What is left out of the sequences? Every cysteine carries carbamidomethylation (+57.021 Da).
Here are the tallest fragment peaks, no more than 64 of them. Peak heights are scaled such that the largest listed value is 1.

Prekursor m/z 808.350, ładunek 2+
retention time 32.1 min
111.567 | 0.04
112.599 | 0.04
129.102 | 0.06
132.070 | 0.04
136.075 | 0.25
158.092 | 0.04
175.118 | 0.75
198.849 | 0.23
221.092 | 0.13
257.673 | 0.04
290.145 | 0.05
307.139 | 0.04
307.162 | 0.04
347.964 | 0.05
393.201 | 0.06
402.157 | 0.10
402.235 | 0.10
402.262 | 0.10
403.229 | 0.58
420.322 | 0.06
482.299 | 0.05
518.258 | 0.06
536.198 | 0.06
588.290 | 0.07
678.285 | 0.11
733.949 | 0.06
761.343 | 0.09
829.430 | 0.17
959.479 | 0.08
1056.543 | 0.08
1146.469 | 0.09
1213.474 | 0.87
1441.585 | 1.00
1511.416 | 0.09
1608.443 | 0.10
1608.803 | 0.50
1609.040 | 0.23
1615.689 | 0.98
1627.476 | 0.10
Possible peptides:
  YGEADYRNEDLDR - confident
PTMs: none
Chemical formula: C67H98N20O27
Calculated mass: 1614.6910 Da
Backbone bonds with an ion: 7 of 12
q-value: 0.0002
Protein match: Neuropeptide-Like Protein (G4VFZ4)
Species: Schistosoma mansoni
Order taken from the database: Y1-G2, E3-D5, Y6-R7, N8-E9
Explained peaks: immonium Y 136.075 | y1-NH3 158.092 | y1 175.118 | b2 221.092 | y2 290.145 | y3 403.229 | y4 518.258 | b5 536.198 | y6 761.343 | b10 1213.474 | b12 1441.585 | prec 1615.689

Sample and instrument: The sample was prepared from Schistosoma mansoni. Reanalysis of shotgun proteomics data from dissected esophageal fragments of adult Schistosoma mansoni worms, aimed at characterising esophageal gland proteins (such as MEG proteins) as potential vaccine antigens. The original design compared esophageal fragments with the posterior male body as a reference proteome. Experimental condition: material: esophageal fragment of adult worm; time: adult, 45 days after mouse infection. enzyme=trypsin. The peptides were measured on Q Exactive HF.